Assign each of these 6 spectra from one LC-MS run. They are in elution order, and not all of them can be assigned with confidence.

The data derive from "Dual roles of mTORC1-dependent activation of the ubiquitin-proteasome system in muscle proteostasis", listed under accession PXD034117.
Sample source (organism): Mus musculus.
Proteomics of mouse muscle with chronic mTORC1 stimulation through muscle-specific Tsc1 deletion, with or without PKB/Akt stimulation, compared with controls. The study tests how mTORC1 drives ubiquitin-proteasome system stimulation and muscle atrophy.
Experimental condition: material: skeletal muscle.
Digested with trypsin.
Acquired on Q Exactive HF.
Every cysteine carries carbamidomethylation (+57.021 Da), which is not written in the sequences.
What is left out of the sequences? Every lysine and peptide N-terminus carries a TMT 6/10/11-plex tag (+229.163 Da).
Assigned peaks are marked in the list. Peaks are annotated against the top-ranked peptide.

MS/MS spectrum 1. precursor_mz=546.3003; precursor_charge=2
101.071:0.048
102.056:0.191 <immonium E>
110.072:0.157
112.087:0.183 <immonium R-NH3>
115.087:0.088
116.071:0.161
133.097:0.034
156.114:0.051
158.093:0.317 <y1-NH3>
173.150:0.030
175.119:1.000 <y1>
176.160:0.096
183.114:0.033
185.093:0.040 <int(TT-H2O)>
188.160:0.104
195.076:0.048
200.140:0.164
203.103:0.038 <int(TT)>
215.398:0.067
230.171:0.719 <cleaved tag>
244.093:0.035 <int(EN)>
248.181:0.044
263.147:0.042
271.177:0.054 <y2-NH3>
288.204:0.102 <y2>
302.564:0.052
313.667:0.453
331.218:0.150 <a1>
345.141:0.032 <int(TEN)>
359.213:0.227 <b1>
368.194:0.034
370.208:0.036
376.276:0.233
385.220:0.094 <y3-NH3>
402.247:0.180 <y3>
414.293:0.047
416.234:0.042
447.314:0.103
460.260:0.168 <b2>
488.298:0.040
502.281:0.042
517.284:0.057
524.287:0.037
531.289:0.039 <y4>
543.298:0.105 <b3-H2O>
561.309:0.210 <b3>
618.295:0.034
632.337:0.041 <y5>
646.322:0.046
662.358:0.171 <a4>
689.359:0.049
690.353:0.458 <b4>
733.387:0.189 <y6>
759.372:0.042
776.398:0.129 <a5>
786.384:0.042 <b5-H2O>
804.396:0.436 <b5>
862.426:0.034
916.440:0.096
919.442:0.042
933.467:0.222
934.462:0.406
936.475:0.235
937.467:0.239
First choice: ETTENIR 99%
Modifications: only the fixed ones
Cleavages seen: 6 of 6
Species: Mus musculus
Observed mass: 1090.586 Da
Order not shown by the fragments: none

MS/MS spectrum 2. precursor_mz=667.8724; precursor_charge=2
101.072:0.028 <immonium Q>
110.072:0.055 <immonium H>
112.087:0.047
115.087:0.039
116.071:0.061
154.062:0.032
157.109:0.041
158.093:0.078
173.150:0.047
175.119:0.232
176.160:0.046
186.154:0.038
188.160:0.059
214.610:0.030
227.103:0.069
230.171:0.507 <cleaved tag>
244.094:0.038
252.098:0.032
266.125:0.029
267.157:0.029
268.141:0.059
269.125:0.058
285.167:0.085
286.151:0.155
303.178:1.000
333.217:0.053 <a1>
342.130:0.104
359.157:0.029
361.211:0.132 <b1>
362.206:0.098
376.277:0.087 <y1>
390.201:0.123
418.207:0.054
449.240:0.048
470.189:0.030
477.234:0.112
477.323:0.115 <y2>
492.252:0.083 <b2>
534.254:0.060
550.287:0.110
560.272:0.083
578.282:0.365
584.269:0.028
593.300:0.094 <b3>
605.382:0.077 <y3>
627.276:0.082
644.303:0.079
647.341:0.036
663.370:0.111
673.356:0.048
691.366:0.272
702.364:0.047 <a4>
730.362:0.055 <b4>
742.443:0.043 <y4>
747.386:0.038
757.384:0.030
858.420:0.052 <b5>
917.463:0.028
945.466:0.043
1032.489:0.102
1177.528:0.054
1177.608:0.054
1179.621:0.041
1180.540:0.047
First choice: MMTHQTK 90%
Modifications: only the fixed ones
Cleavages seen: 6 of 6
Observed mass: 1333.730 Da
Order not shown by the fragments: none

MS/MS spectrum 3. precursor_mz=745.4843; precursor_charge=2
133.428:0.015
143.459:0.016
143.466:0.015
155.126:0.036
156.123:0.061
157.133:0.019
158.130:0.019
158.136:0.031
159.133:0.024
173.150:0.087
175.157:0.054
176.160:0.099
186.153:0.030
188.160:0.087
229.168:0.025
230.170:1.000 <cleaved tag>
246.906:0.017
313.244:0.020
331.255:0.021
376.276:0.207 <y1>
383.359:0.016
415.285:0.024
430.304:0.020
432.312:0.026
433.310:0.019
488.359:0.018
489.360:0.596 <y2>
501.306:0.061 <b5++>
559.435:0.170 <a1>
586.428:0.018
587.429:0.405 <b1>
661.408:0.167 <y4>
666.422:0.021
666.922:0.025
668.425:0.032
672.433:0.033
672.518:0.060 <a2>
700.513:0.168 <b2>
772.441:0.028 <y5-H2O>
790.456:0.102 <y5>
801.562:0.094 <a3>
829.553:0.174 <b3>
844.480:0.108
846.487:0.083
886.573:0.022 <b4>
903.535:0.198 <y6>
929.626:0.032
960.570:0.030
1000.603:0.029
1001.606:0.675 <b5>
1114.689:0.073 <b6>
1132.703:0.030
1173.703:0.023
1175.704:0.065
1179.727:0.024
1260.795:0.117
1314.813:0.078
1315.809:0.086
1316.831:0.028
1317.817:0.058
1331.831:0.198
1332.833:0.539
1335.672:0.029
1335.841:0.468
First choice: KLEGDLK 50%; or KLEGDIK 50%
Observed mass: 1488.954 Da

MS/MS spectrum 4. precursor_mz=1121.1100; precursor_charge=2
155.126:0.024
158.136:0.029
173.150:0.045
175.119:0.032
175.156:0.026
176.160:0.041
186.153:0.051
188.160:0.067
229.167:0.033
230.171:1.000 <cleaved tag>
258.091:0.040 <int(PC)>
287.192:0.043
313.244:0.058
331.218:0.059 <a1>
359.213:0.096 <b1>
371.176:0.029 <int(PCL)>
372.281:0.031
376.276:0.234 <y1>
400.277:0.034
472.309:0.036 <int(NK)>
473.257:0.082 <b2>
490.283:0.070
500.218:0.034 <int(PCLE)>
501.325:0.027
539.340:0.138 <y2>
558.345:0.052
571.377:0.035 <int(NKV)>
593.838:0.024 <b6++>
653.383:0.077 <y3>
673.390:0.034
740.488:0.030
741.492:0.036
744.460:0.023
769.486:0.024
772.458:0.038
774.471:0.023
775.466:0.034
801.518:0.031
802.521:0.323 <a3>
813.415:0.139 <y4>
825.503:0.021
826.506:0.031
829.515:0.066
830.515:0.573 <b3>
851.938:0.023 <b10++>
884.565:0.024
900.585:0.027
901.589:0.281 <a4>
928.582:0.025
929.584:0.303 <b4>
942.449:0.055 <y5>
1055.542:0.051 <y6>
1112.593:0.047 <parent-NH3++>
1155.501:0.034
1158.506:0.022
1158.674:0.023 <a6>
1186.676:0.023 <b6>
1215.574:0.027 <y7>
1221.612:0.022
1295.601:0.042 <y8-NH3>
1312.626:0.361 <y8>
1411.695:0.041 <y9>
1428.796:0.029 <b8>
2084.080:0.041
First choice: ENKVPCLECNYK 99%
Modifications: only the fixed ones
Cleavages seen: 11 of 11
Species: Mus musculus
Observed mass: 2240.205 Da
Order not shown by the fragments: none

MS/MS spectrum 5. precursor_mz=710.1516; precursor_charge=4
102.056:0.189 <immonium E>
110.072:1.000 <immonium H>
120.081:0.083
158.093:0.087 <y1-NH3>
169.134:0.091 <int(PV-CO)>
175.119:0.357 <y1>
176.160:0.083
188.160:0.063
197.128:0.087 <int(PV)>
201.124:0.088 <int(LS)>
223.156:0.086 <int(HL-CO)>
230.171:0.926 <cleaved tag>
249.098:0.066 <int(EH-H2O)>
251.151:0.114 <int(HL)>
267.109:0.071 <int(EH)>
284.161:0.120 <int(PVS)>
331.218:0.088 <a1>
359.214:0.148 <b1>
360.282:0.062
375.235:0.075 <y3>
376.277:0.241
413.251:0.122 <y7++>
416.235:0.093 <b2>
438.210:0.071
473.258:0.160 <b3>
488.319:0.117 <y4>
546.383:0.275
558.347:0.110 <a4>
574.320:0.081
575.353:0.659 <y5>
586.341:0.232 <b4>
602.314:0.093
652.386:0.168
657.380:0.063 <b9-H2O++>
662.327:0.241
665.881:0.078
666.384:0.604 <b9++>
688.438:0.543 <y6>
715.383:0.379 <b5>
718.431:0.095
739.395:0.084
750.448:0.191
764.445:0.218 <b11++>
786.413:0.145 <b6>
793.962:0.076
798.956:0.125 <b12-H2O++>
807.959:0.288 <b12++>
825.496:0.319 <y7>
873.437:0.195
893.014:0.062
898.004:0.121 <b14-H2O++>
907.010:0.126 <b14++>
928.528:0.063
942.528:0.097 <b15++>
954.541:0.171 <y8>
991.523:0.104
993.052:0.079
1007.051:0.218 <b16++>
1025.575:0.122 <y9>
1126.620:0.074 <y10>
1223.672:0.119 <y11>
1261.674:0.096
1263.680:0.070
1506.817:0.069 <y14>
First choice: EGGLEASTKPVSPTAEHLSLTVR 99%
Modifications: only the fixed ones
Cleavages seen: 18 of 22
Species: Mus musculus
Observed mass: 2836.577 Da
Order not shown by the fragments: S7-K9, P10-V11, T21-V22

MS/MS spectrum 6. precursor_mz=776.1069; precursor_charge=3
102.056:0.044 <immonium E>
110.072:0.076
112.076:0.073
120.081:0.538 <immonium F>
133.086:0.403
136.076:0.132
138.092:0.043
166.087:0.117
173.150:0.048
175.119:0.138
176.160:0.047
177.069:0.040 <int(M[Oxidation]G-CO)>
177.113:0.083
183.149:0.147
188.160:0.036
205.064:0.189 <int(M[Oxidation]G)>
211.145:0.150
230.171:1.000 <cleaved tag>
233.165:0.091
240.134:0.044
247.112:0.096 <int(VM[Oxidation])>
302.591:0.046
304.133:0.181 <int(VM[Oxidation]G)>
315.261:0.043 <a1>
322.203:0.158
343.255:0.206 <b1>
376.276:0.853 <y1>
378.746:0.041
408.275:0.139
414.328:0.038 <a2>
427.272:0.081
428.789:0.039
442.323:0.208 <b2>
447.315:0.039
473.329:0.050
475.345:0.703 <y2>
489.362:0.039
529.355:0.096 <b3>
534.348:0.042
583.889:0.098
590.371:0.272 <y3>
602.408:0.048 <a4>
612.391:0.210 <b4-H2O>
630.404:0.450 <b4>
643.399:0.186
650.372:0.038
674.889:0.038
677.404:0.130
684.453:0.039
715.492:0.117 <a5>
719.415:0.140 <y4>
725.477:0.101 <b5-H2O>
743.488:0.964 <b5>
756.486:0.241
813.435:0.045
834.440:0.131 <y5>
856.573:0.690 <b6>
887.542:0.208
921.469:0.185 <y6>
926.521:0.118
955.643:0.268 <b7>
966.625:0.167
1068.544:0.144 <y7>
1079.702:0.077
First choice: LVSTLLVM[Oxidation]GVFSDEDVK 99%
Modifications: oxidation on M8
Cleavages seen: 14 of 16
Species: Mus musculus
Observed mass: 2325.299 Da
Order not shown by the fragments: M8-V10